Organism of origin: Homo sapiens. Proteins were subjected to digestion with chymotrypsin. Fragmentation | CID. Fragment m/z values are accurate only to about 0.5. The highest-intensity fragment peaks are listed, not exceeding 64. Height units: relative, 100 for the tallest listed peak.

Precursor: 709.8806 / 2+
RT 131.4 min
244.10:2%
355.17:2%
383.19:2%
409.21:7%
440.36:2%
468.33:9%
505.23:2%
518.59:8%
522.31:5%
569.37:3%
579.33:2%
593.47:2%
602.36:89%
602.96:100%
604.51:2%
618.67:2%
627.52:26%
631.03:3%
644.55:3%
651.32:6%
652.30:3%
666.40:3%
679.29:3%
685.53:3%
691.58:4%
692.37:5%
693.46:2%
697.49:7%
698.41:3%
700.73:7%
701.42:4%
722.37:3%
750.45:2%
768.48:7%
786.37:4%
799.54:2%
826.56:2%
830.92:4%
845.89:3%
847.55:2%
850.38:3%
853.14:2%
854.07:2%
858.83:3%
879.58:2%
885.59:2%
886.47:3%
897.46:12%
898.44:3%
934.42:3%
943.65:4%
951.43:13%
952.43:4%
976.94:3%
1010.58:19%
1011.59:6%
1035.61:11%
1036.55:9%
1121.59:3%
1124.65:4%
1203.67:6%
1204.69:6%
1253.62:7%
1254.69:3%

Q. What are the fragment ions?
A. 355.17 (b4) | 409.21 (y3) | 440.36 (a5) | 468.33 (b5) | 505.23 (y4-NH3) | 522.31 (y4) | 569.37 (b6) | 651.32 (y5) | 652.30 (y5 13C) | 697.49 (b7) | 698.41 (b7 13C) | 722.37 (y6) | 750.45 (b8-H2O) | 768.48 (b8) | 850.38 (y7) | 879.58 (b9-H2O) | 897.46 (b9) | 898.44 (b9 13C) | 934.42 (y8-NH3) | 951.43 (y8) | 952.43 (y8 13C) | 1010.58 (b10) | 1011.59 (b10 13C) | 1121.59 (y10) | 1124.65 (b11) | 1253.62 (b12) | 1254.69 (b12 13C)

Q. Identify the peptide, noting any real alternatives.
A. LALGLTQAEINEF - 99%

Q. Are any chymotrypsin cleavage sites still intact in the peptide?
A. Missed cleavage count: 3; located after L1, L3 and L5.